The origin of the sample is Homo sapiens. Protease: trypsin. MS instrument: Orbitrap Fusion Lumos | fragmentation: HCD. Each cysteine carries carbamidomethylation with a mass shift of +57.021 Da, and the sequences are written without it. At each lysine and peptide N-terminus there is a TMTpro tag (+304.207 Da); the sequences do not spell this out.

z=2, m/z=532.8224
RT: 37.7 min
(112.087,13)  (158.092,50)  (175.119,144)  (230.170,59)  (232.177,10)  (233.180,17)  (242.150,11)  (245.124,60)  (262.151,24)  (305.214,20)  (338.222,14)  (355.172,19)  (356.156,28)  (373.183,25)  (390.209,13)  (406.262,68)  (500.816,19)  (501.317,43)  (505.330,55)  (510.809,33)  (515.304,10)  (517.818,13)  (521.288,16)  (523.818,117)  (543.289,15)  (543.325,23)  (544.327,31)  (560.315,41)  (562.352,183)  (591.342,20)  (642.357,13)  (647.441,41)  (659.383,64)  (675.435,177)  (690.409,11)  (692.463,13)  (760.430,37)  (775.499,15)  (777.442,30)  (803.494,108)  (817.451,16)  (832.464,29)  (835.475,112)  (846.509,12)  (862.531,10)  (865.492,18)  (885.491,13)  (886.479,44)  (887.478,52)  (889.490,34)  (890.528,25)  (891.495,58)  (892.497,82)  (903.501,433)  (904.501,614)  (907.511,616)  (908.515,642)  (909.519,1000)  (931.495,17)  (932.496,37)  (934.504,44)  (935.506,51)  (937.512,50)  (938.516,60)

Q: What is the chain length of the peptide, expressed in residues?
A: Residue count: 7.

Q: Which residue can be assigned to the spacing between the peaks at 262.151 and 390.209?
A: Between the peaks lies a gap of 128.058, matching glutamine (Q), for which the residue mass is 128.059.

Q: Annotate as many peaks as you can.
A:
  562.352 b3+
  675.435 b4+
  175.119 y1+
  523.818 parent-H2O++
  803.494 b5+
  406.262 b1+
  659.383 y6+
  245.124 y2-NH3+
  505.330 b2+
  158.092 y1-NH3+
  647.441 a4+
  560.315 y5+
  890.528 b6+
  373.183 y3-NH3+
  262.151 y2+
  305.214 intact tag
  775.499 a5+
  543.289 y5-NH3+
  390.209 y3+
  112.087 immonium R-NH3
  642.357 y6-NH3+
  862.531 a6+

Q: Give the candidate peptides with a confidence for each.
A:
1. TVGLQSR	0.99

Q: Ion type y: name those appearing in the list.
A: y1, y2, y3, y5 and y6.